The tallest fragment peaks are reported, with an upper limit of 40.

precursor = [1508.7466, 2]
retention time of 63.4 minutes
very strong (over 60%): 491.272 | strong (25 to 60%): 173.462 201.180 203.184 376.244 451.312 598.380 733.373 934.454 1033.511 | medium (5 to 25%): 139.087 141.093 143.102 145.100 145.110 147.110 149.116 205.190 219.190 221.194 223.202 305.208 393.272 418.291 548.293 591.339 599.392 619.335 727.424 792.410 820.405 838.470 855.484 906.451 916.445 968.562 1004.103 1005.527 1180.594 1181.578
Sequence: [iTRAQ8plex]-ADGANSNVFSM[Oxidation]FEQTQIQEFK[iTRAQ8plex] picked at isotope +1
Assignment confidence: 95%
From protein: MYL2 (MYL2, Q8MHY0); Position in protein: 10-30; Species: Sus scrofa; Observed mass: 3015.479 Da (M+1 peak)
Peak identities: 305.208 intact tag; 376.244 b1; 451.312 y1; 491.272 b2; 548.293 b3; 591.339 a4; 598.380 y2; 619.335 b4; 727.424 y3; 733.373 b5; 792.410 y10-H2O^2; 820.405 b6; 855.484 y4; 906.451 a7; 916.445 b7-H2O; 934.454 b7; 968.562 y5; 1033.511 b8; 1180.594 b9

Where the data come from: This sample is of Sus scrofa domesticus origin. The sample: run type: fraction series; strain: Duroc x Landrace x Large White crossbred; material: longissimus dorsi skeletal muscle; multiplexed diets: control (1.31% lysine), lysine deficiency (0.83% lysine), lysine rescue, pooled reference; fraction: 14. Digested with trypsin. Fragmentation: HCD; instrument: Orbitrap Fusion.